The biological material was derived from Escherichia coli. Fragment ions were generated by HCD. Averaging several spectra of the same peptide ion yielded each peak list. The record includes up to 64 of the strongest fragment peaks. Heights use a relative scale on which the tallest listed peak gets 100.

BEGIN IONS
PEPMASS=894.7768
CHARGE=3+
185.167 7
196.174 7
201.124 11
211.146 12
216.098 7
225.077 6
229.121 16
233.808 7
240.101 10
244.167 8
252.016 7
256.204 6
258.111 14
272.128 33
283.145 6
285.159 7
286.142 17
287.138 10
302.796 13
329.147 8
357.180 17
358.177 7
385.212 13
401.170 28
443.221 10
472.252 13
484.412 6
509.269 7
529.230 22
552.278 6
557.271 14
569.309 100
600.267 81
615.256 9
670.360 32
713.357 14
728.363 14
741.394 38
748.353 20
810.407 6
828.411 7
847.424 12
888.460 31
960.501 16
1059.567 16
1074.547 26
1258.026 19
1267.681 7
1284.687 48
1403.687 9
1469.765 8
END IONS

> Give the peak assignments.
ion	m/z
y(4)+	472.252
y(5)+ +P	569.309
y(5)++	285.159
y(6)+ +T	670.360
y(7)+ +A	741.394
y(8)+ +F	888.460
y(9)+ +W	1074.547
y(11)+ +PI	1284.687
y(13)+ +NA	1469.765
b(2)+ +(+43.01)-EV	272.128
b(3)+ +E	401.170
b(4)+ +Q	529.230
b(5)+ +A	600.267
b(6)+ +L	713.357
y(2)-NH3+	287.138
y(3)-NH3+	358.177
y(5)-NH3+	552.278
int VE-CO	201.124
int PI	211.146
int VE	229.121
int EQ-H2O	240.101
int EQ	258.111
int NAP	283.145
int EQA	329.147
int VEQ	357.180

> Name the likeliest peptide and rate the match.
(+43.01)-EVEQALESAVNNAPIWFATPPAER
Match probability: 99%